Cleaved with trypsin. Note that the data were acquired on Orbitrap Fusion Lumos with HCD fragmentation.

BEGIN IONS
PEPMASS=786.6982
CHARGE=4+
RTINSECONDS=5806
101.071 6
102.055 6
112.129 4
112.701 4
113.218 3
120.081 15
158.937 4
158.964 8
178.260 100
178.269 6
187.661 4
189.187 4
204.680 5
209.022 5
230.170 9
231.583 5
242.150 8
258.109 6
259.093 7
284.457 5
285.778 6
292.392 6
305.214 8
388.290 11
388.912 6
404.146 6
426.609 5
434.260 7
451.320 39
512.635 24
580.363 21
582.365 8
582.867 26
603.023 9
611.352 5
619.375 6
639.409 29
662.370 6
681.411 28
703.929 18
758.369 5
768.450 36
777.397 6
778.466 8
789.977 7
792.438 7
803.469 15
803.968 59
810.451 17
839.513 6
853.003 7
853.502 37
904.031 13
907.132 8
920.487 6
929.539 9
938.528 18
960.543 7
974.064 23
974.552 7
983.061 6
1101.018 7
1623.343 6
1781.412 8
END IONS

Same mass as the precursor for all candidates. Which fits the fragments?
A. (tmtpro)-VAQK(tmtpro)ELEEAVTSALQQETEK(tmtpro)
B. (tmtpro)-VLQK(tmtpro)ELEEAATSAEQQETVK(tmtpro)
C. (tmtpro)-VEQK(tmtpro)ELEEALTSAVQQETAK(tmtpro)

A, (tmtpro)-VAQK(tmtpro)ELEEAVTSALQQETEK(tmtpro). Compare the matched b and y ions: 12 for A, 2 for B and 1 for C.

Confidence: very high
Assignments: 101.071 -> imm. Q | 102.055 -> imm. E | 242.150 -> LQ internal | 258.109 -> QE internal | 259.093 -> EE internal | 305.214 -> cleaved tag | 451.320 -> y1 | 580.363 -> y2 | 582.867 -> b5 2+ | 639.409 -> b6 2+ | 681.411 -> y3 | 703.929 -> b7 2+ | 768.450 -> b8 2+ | 792.438 -> y4-H2O | 803.968 -> b9 2+ | 810.451 -> y4 | 853.502 -> b10 2+ | 904.031 -> b11 2+ | 974.064 -> b13-H2O 2+ | 974.552 -> b13-NH3 2+ | 983.061 -> b13 2+